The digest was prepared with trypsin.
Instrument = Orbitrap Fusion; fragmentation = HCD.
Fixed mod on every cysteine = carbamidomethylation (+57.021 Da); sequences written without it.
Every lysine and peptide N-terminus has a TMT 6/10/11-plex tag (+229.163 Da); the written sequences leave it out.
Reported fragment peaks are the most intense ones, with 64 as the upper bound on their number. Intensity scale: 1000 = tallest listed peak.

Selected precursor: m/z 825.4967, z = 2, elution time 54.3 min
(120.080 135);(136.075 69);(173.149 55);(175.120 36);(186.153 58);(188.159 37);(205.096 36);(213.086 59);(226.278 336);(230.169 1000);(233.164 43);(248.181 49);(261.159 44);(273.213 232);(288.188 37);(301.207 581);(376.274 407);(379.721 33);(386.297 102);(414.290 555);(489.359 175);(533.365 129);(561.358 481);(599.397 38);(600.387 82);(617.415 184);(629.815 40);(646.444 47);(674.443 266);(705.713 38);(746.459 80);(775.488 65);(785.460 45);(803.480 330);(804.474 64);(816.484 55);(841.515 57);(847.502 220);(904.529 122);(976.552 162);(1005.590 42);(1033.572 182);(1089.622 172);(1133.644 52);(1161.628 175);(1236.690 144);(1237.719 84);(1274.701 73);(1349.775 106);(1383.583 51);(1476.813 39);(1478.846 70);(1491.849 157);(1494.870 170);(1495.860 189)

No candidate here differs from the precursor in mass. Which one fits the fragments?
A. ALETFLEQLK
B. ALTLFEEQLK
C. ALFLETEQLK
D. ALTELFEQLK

C, which is ALFLETEQLK. Per candidate, the matched b and y ions number 12 for A, 13 for B, 18 for C and 12 for D.

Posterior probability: 99%
Interpreted peaks: immonium F 120.080 | whole tag 230.169 | internal LF-CO 233.164 | internal LF 261.159 | a1 273.213 | b1 301.207 | y1 376.274 | a2 386.297 | b2 414.290 | y2 489.359 | a3 533.365 | b3 561.358 | y3-NH3 600.387 | y3 617.415 | a4 646.444 | b4 674.443 | y4 746.459 | a5 775.488 | b5-H2O 785.460 | b5 803.480 | precursor-H2O++ 816.484 | y5 847.502 | b6 904.529 | y6 976.552 | b7 1033.572 | y7 1089.622 | b8 1161.628 | y8 1236.690 | b9 1274.701 | y9 1349.775